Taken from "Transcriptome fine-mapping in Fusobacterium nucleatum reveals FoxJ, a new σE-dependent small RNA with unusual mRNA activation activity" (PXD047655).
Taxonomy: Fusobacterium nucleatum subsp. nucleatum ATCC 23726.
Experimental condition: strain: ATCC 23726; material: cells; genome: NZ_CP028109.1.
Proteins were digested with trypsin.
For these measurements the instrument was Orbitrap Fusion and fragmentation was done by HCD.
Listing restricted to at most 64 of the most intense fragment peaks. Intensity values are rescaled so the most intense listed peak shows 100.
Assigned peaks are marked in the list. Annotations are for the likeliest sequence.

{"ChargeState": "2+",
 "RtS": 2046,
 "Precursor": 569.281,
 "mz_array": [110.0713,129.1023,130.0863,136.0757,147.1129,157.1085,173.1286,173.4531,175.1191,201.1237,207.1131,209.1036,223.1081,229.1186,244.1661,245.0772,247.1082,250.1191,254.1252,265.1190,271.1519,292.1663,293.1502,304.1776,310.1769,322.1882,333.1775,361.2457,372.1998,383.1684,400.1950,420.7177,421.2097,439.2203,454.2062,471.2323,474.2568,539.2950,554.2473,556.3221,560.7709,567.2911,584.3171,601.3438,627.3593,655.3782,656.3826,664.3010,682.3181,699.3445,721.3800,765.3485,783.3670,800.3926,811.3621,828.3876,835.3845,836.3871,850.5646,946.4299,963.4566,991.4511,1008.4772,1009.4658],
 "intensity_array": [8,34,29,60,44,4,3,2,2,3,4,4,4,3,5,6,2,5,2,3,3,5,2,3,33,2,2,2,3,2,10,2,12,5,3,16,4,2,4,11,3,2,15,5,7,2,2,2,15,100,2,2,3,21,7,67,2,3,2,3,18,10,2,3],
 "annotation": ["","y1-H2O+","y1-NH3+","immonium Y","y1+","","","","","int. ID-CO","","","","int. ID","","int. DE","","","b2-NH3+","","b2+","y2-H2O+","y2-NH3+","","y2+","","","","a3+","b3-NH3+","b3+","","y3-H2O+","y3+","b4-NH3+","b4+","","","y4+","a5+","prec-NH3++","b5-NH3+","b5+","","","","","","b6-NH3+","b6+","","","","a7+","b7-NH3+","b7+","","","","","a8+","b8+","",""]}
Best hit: RNEAIDEYK 0.99
Modifications: none; Calculated mass: 1136.5462 Da; Share of listed intensity explained: 84%; Backbone bonds with an ion: 7 of 8; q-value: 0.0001; Organism: Fusobacterium nucleatum; Neutral mass: 1136.547 Da